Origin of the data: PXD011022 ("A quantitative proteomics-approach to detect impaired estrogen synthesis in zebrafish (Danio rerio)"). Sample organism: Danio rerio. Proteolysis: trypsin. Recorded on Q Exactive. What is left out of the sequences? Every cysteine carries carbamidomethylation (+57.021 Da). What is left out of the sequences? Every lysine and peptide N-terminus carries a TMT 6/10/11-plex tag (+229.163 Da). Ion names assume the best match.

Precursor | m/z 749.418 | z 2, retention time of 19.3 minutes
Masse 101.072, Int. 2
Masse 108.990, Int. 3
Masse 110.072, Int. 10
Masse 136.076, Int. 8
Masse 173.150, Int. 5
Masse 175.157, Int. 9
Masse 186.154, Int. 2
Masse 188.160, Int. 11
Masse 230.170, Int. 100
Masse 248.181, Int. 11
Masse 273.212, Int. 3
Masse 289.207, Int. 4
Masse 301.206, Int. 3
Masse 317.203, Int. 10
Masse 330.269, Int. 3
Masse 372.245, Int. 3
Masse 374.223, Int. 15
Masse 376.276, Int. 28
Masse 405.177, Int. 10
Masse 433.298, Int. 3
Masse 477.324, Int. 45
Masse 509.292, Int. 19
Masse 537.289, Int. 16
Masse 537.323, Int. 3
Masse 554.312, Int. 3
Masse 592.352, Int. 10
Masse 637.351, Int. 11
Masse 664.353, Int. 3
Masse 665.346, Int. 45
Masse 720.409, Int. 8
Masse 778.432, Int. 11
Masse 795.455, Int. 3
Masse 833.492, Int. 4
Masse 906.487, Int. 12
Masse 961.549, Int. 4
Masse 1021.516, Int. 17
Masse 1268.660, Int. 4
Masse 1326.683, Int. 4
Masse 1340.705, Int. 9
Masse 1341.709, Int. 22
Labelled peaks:
m/z 376.276: y1
m/z 477.324: y2
m/z 592.352: y3
m/z 720.409: y4
m/z 833.492: y5
m/z 961.549: y6
m/z 317.203: b1
m/z 374.223: b2
m/z 537.289: b3
m/z 665.346: b4
m/z 778.432: b5
m/z 906.487: b6
m/z 1021.516: b7
m/z 289.207: a1
m/z 509.292: a3
m/z 637.351: a4
m/z 101.072: imm(Q)
m/z 136.076: imm(Y)
m/z 230.170: tag ion
Matches: {"SGYQLQDTK": 0.99}
PTMs: only the fixed ones
Formula: C60[13C]8H110N14[15N]2O21
Calculated mass: 1496.8241 Da
Explained intensity: 75%
Protein match: Endoplasmin (hsp90b1, Q7T3L3)
Protein's organism: Danio rerio
Observed mass: 1496.821 Da
Order not fixed by the main ion series: none